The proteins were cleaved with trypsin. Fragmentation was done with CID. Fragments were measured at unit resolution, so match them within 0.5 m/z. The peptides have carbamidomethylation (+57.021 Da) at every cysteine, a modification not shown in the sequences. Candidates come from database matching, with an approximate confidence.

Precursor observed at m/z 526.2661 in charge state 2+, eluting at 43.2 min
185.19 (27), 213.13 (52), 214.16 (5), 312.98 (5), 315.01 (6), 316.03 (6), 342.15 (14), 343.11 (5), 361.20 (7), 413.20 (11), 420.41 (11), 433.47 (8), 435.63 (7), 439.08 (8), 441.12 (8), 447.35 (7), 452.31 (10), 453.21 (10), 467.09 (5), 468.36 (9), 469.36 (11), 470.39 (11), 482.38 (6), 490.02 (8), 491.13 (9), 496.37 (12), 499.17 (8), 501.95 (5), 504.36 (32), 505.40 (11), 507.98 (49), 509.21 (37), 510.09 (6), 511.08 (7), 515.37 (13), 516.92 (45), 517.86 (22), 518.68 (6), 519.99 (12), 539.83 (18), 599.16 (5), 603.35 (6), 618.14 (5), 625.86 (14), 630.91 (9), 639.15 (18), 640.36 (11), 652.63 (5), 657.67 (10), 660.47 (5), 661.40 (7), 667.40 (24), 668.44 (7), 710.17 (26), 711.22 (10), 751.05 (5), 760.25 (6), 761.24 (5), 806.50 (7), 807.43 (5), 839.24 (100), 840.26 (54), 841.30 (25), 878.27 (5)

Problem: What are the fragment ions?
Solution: 453.21: y3; 639.15: y5; 710.17: y6; 839.24: y7; 420.41: y7(2+); 213.13: b2; 342.15: b3; 413.20: b4; 599.16: b6; 185.19: a2; 516.92: precursor-18(2+); 711.22: y6 isotope; 840.26: y7 isotope

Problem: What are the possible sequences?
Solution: IVEADAFMR
Assignment confidence: 98%

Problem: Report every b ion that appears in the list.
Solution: b2, b3, b4 and b6.